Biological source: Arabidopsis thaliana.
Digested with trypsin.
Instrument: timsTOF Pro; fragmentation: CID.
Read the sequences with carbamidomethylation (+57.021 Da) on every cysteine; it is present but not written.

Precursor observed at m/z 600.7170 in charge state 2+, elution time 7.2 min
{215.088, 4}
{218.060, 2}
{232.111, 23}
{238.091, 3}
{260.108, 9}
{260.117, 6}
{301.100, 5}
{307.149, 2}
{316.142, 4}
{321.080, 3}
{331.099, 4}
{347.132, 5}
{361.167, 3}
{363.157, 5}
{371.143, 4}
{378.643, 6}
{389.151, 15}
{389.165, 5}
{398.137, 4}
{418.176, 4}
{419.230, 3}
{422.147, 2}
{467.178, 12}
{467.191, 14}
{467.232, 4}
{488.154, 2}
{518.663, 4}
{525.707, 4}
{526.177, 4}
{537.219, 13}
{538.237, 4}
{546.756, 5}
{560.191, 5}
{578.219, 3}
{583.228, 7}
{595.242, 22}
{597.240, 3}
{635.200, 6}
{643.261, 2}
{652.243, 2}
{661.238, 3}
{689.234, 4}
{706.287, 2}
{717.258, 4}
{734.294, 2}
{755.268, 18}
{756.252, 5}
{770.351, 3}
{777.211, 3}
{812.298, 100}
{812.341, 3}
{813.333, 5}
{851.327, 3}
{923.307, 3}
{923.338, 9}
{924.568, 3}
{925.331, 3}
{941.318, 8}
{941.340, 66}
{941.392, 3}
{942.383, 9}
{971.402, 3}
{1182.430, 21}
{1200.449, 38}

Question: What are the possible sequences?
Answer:
1) CVEGCGACCK, probability 0.99

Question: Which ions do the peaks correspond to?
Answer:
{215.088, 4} [unassigned]
{218.060, 2} [unassigned]
{232.111, 23} [a(2)]
{238.091, 3} [unassigned]
{260.108, 9} [b(2)]
{260.117, 6} [unassigned]
{301.100, 5} [unassigned]
{307.149, 2} [y(2)]
{316.142, 4} [unassigned]
{321.080, 3} [unassigned]
{331.099, 4} [unassigned]
{347.132, 5} [unassigned]
{361.167, 3} [unassigned]
{363.157, 5} [unassigned]
{371.143, 4} [b(3)-H2O]
{378.643, 6} [unassigned]
{389.151, 15} [b(3)]
{389.165, 5} [unassigned]
{398.137, 4} [y(7)-NH3++]
{418.176, 4} [unassigned]
{419.230, 3} [unassigned]
{422.147, 2} [unassigned]
{467.178, 12} [y(3)]
{467.191, 14} [unassigned]
{467.232, 4} [unassigned]
{488.154, 2} [unassigned]
{518.663, 4} [unassigned]
{525.707, 4} [unassigned]
{526.177, 4} [unassigned]
{537.219, 13} [unassigned]
{538.237, 4} [unassigned]
{546.756, 5} [unassigned]
{560.191, 5} [unassigned]
{578.219, 3} [y(5)-NH3]
{583.228, 7} [unassigned]
{595.242, 22} [y(5)]
{597.240, 3} [unassigned]
{635.200, 6} [unassigned]
{643.261, 2} [unassigned]
{652.243, 2} [unassigned]
{661.238, 3} [unassigned]
{689.234, 4} [unassigned]
{706.287, 2} [unassigned]
{717.258, 4} [unassigned]
{734.294, 2} [unassigned]
{755.268, 18} [y(6)]
{756.252, 5} [unassigned]
{770.351, 3} [unassigned]
{777.211, 3} [unassigned]
{812.298, 100} [y(7)]
{812.341, 3} [unassigned]
{813.333, 5} [unassigned]
{851.327, 3} [unassigned]
{923.307, 3} [y(8)-H2O]
{923.338, 9} [unassigned]
{924.568, 3} [unassigned]
{925.331, 3} [unassigned]
{941.318, 8} [y(8)]
{941.340, 66} [unassigned]
{941.392, 3} [unassigned]
{942.383, 9} [unassigned]
{971.402, 3} [unassigned]
{1182.430, 21} [unassigned]
{1200.449, 38} [unassigned]

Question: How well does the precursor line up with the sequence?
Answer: Calculation gives m/z 600.7169, hence an error of +0.2 ppm.

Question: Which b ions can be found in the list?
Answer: b2 and b3.